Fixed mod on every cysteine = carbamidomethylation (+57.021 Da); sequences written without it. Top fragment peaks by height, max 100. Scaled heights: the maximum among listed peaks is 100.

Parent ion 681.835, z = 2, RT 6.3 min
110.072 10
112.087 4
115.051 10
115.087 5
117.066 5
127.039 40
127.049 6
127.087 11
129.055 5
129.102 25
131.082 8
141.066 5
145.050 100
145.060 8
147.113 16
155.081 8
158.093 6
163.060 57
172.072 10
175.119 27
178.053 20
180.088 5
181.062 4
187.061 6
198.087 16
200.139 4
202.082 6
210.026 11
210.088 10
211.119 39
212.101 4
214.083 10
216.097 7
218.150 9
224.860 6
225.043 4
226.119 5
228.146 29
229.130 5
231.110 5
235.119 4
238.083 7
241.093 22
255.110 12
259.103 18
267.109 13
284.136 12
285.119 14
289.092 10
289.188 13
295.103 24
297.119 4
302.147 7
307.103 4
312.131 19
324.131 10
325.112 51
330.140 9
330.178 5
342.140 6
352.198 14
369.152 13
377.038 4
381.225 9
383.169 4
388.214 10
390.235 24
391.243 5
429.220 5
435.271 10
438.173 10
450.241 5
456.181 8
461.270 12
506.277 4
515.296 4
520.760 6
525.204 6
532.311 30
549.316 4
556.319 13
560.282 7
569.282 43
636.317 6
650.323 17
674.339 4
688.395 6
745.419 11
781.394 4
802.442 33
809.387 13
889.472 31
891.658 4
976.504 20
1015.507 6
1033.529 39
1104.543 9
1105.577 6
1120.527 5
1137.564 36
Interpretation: GGGSAGSSGGGVAATAAK
Reliability: 0.99
Competing matches: -
Molecular formula: C53H91N19O23
Intensity explained: 32%
Cleavages seen: 15 of 17
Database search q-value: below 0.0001
Neutral mass: 1361.655 Da
What each peak is:
b2	115.05
y1-H2O	129.10
y1	147.11
b3	172.07
internal-GSA-H2O	198.09
y2-H2O	200.14
internal-GGS	202.08
internal-GSA	216.10
y2	218.15
a4	231.11
b4-H2O	241.09
b4	259.10
y3	289.19
a5	302.15
b5-H2O	312.13
b5	330.14
b6-H2O	369.15
y4	390.24
b7-H2O	456.18
y5	461.27
y6	532.31
y8	688.40
y9	745.42
y10	802.44
y11	889.47
y12	976.50
y13-H2O	1015.51
y13	1033.53

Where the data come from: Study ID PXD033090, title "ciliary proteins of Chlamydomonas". Sample: Chlamydomonas reinhardtii. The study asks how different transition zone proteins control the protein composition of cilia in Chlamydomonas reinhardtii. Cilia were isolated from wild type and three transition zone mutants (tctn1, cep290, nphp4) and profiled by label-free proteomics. Experimental condition: strain: 21gr (CC-1690, mt+); genotype: wild type; material: cilia. Enzymatic digestion was performed using trypsin. The instrument in this experiment was Q Exactive HF; ions were fragmented by HCD.